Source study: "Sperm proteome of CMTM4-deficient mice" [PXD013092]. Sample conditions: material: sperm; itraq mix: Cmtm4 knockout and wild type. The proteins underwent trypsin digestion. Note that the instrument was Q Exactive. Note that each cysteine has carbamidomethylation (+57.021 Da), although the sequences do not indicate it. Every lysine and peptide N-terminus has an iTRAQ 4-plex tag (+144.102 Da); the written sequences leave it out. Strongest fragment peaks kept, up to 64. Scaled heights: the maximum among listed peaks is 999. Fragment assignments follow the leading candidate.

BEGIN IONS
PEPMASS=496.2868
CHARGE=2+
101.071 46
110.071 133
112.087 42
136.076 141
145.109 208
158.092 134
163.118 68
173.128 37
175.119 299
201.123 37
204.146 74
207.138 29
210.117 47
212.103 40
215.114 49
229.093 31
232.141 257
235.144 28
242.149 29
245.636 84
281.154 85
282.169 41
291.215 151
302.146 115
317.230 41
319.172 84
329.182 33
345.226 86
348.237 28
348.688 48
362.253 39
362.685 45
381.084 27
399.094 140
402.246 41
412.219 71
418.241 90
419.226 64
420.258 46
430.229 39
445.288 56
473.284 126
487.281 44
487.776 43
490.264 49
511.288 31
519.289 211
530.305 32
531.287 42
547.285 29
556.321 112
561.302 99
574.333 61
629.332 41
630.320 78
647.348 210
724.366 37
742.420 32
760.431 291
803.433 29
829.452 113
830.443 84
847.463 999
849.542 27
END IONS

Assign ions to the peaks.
{"175.119": "y1", "319.172": "y3", "418.241": "y4", "519.289": "y5", "647.348": "y6", "232.141": "b1", "345.226": "b2", "473.284": "b3", "574.333": "b4", "760.431": "b6", "158.092": "y1-NH3", "215.114": "y2-NH3", "302.146": "y3-NH3", "629.332": "y6-H2O", "630.320": "y6-NH3", "556.321": "b4-H2O", "742.420": "b6-H2O", "204.146": "a1", "317.230": "a2", "445.288": "a3", "487.281": "prec-H2O^2", "487.776": "prec-NH3^2", "173.128": "internal TV-CO", "201.123": "internal TV", "242.149": "internal LQ", "329.182": "internal QTV", "101.071": "imm. Q", "112.087": "imm. R-NH3", "145.109": "tag ion"}

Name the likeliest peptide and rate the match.
SLQTVSGR (confident, 99%)

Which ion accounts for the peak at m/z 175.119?
The ion y1 accounts for m/z 175.119: the last residue (R), charge 1+.

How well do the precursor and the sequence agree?
Calculated m/z: 496.2863; error: +1.1 ppm.

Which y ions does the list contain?
y1, y3, y4, y5 and y6.

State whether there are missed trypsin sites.
No missed sites.